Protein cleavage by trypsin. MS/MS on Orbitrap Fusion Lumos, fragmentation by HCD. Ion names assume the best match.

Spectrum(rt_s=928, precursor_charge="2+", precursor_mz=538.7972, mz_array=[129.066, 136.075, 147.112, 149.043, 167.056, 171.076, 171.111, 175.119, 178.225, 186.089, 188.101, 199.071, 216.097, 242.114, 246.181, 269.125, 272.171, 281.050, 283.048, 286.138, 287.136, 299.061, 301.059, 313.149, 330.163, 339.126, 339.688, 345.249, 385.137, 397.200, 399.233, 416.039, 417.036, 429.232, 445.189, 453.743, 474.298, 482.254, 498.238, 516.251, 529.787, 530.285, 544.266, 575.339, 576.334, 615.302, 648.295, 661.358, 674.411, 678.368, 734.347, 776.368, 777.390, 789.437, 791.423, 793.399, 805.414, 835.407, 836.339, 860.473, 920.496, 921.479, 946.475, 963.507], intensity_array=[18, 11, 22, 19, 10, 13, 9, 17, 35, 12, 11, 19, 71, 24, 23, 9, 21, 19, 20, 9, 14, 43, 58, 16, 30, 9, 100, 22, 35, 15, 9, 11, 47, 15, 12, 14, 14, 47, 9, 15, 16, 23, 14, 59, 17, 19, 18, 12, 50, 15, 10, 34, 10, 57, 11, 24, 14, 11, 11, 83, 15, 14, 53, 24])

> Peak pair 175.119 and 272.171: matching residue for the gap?
For a gap of 97.052, the match is proline (P), with residue mass 97.053.

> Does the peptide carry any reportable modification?
Nope.

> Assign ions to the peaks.
m/z 175.119: y1 +R
m/z 272.171: y2 +P
m/z 678.368: y5 +YSR
m/z 339.688: y5²⁺
m/z 793.399: y6 +D
m/z 397.200: y6²⁺
m/z 453.743: y7²⁺ +I
m/z 963.507: y8 +G
m/z 482.254: y8²⁺
m/z 171.111: b2 +IG
m/z 805.414: b7
m/z 776.368: y6-NH3
m/z 946.475: y8-NH3
m/z 529.787: precursor-H2O²⁺
m/z 530.285: precursor-NH3²⁺
m/z 286.138: int(GID)
m/z 136.075: Imm-Y

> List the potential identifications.
IGIDYSRPR
Match confidence: 98%

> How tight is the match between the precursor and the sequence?
Computed m/z 538.7960, giving +2.2 ppm error.

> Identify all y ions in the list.
y1, y2, y5, y6, y7 and y8.